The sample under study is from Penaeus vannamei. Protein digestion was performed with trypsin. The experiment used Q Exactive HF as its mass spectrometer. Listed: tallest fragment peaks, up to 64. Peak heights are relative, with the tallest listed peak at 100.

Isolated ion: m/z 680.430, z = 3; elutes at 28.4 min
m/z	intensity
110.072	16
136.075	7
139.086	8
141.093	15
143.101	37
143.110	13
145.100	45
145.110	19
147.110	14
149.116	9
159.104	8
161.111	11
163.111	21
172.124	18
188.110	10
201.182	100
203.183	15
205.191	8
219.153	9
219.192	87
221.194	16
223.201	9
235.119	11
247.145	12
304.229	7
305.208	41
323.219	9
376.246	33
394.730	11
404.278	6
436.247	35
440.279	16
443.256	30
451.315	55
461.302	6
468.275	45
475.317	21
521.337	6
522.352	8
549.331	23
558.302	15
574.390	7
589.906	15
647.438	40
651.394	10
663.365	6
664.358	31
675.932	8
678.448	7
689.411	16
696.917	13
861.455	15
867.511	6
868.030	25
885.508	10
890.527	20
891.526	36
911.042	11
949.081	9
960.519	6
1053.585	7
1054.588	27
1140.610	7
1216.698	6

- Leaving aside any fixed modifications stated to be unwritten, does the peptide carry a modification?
  Yes (an iTRAQ 8-plex tag on the N-terminus, deamidation on N4, an iTRAQ 8-plex tag on K8 and an iTRAQ 8-plex tag on K11).

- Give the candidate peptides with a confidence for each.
  (+304.21)-AVVN(+0.98)GDVK(+304.21)PVK(+304.21)
Chance of being right: 0.99
Runners-up: n/a

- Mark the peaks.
  451.32 y1 | 647.44 y3 | 376.25 b1 | 475.32 b2 | 689.41 b4 | 589.91 y5++ | 861.46 b6 | 696.92 b8++ | 675.93 y7++ | 574.39 b3 | 960.52 b7

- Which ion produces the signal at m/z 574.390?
  At m/z 574.390 the ion is b3, which denotes the first 3 residues (AVV), charge 1+.

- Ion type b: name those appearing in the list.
  b1, b2, b3, b4, b6, b7 and b8.